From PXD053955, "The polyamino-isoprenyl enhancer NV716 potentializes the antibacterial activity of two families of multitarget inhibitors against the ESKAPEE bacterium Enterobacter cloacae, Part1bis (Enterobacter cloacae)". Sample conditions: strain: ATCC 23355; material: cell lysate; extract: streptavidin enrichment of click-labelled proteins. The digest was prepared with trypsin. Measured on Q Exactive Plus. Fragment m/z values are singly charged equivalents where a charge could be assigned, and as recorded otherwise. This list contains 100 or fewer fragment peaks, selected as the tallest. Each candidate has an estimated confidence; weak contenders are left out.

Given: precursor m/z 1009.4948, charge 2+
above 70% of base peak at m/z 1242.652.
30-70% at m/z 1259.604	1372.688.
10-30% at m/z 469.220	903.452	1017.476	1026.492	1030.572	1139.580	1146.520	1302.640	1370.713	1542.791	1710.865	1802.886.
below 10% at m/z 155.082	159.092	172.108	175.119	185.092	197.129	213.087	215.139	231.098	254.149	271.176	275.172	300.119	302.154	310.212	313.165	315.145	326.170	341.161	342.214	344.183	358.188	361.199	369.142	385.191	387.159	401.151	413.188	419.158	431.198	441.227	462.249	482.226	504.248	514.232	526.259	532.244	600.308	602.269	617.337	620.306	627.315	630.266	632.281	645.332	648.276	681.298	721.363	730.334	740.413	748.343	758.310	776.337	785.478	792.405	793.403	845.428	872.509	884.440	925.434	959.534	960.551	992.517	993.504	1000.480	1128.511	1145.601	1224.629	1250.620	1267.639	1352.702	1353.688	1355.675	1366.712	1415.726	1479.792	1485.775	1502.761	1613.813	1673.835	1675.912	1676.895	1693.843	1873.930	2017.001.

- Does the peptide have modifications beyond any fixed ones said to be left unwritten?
  None to report.

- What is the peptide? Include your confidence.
  GSYPGWQPDASSPVMALVR
Reliability: almost certain, 99%

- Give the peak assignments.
  175.12 -> y1 +R; 785.48 -> y7; 872.51 -> y8 +S; 959.53 -> y9 +S; 1030.57 -> y10 +A; 1145.60 -> y11 +D; 1242.65 -> y12 +P; 1370.71 -> y13 +Q; 1613.81 -> y15 +GW; 1710.87 -> y16 +P; 1873.93 -> y17 +Y; 648.28 -> b6; 776.34 -> b7 +Q; 1352.70 -> y13-H2O; 1353.69 -> y13-NH3; 1693.84 -> y16-NH3; 630.27 -> b6-H2O; 748.34 -> a7; 302.15 -> internal VMA; 341.16 -> internal PGW; 469.22 -> internal PGWQ; 681.30 -> internal PGWQPD; 159.09 -> imm(W)

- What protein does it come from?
  Cytosol non-specific dipeptidase (WP5S18C02_10140, A0A6S5JR56), residues 394 to 412; the same sequence is also encoded elsewhere (other genes: 8).

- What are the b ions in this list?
  b6 and b7.

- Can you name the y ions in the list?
  y1, y7, y8, y9, y10, y11, y12, y13, y15, y16 and y17.